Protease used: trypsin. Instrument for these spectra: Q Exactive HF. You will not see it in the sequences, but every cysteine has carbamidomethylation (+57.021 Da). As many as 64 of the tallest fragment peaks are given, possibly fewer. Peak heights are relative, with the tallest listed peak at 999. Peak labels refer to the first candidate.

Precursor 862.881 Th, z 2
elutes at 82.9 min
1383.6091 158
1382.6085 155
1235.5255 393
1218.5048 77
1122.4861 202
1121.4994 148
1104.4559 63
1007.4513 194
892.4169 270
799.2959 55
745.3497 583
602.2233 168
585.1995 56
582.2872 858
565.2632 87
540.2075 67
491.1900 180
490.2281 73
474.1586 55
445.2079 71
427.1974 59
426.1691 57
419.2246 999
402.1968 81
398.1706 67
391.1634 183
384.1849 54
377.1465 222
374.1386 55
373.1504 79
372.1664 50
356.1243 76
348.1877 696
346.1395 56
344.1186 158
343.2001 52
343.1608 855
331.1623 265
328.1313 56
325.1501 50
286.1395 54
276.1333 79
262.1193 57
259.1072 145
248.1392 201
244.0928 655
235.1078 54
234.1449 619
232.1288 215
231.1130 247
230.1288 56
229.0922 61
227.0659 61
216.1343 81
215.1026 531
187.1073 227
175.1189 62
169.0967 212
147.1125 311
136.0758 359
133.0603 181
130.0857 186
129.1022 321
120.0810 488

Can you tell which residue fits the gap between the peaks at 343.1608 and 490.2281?
The distance between the peaks is 147.0673, which fits the residue mass of phenylalanine (F), 147.0684.

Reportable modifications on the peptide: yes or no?
No modifications to list.

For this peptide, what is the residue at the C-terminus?
Lysine, symbol K.

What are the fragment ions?
147.1125 is y_1 +K, 234.1449 is y_2 +S, 348.1877 is y_3 +N, 419.2246 is y_4 +A, 582.2872 is y_5 +Y, 745.3497 is y_6 +Y, 892.4169 is y_7 +F, 1007.4513 is y_8 +D, 1121.4994 is y_9 +N, 1235.5255 is y_10 +N, 1382.6085 is y_11 +F, 215.1026 is b_2 +VD, 343.1608 is b_3 +Q, 490.2281 is b_4 +F, 129.1022 is y_1-H2O, 130.0857 is y_1-NH3, 216.1343 is y_2-H2O, 331.1623 is y_3-NH3, 402.1968 is y_4-NH3, 565.2632 is y_5-NH3, 1104.4559 is y_9-NH3, 1218.5048 is y_10-NH3, 325.1501 is b_3-H2O, 187.1073 is a_2, 229.0922 is internal-NN, 235.1078 is internal-YA, 244.0928 is internal-DQ, 248.1392 is internal-QF-CO, 262.1193 is internal-FN, 276.1333 is internal-QF, 344.1186 is internal-NND, 377.1465 is internal-NDF, 391.1634 is internal-DQF, 398.1706 is internal-YYA, 426.1691 is internal-DFY, 491.1900 is internal-FNND, 540.2075 is internal-NDFY, 120.0810 is imm(F), 136.0758 is imm(Y), 1383.6091 is y_11 iso1

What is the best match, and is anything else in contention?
{"VDQFNNDFYYANSK": 0.99}

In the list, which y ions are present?
y1, y2, y3, y4, y5, y6, y7, y8, y9, y10 and y11.

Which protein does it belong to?
GDSL esterase/lipase (GLYMA_15G089000, C6T9R1), residues 260 to 273.

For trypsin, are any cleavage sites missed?
Missed cleavages: none.

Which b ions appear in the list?
b2, b3 and b4.